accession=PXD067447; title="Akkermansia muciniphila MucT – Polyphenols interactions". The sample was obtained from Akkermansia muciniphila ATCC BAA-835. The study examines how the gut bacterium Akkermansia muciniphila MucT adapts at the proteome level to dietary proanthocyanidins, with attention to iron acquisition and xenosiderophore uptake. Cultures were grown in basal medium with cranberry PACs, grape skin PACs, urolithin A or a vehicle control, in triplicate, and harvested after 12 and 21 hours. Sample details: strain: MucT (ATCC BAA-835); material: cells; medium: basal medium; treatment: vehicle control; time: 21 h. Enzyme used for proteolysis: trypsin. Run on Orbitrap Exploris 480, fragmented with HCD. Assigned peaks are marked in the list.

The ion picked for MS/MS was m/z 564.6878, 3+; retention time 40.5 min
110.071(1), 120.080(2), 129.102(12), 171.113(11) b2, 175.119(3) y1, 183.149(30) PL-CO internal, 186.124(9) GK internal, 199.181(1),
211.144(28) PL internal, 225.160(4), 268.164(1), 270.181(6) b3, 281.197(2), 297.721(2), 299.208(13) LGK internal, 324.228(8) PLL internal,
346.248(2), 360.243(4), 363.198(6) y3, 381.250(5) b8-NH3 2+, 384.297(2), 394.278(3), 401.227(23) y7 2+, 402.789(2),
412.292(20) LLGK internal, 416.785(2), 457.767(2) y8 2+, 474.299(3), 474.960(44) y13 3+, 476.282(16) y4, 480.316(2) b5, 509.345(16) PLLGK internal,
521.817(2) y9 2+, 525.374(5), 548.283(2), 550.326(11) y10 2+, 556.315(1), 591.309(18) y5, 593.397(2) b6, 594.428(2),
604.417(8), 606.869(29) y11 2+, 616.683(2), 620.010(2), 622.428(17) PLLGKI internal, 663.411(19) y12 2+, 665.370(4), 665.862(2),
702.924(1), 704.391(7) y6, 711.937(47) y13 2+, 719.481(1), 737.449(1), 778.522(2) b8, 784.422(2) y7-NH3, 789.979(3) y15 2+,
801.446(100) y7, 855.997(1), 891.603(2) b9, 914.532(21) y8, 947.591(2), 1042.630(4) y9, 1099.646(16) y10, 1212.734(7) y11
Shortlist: {"LGVPLLGKIPLDISTR": "very strong"}
Modifications: none; Elemental formula: C78H138N20O21; Calculated mass: 1691.0345 Da; Precursor mass error: +4.1 ppm; Matched intensity: 87%; Bond coverage: 14 of 15; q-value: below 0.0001; Organism: Akkermansia muciniphila; Precursor neutral mass: 1691.042 Da; Order not fixed by the main ion series: S14-T15